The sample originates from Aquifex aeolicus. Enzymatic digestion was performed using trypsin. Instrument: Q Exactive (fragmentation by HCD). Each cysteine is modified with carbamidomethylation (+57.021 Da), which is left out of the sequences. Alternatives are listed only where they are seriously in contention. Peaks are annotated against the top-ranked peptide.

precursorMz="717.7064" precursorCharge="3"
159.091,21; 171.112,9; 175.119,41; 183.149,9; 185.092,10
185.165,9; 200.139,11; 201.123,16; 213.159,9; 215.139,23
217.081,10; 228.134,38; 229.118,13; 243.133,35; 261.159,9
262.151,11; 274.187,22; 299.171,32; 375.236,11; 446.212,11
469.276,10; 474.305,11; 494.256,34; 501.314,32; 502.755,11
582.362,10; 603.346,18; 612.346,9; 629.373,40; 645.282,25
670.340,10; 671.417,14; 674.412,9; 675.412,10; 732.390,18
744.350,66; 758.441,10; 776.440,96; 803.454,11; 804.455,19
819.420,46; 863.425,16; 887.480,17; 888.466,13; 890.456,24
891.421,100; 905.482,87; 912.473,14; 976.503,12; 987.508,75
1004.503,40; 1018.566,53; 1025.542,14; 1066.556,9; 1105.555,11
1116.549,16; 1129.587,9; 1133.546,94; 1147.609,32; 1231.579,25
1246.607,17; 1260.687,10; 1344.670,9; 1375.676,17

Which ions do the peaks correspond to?
175.119: y1 +R
274.187: y2 +V
501.314: y4 +NL
629.373: y5 +Q
776.440: y6 +F
905.482: y7 +E
1018.566: y8 +L
1147.609: y9 +E
1260.687: y10 +L
1025.542: y16(2+)
645.282: b5
744.350: b6 +V
891.421: b7 +F
446.212: b7(2+)
1004.503: b8 +L
502.755: b8(2+)
1133.546: b9 +E
1375.676: b11 +LE
612.346: y5-NH3
887.480: y7-H2O
863.425: a7
976.503: a8
1105.555: a9
185.165: internal LV-CO
201.123: internal EV-CO
213.159: internal LV
215.139: internal LE-CO
229.118: internal EV
243.133: internal LE
261.159: internal FL

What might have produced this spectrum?
TREEEVFLELEFQNLVR
Assignment confidence: confident
Probably mixed in: GGIAIGILNLDEPASEEVLSR, 3+, precursor 718.39. Ions: b3 228.134, y2 262.151, b4 299.171, y3 375.236, b6 469.276, y4 474.305, b7 582.362, y5 603.346, y6 732.390, y7 819.420, y8 890.456, y9 987.508, y10 1116.549, y11 1231.579, y12 1344.670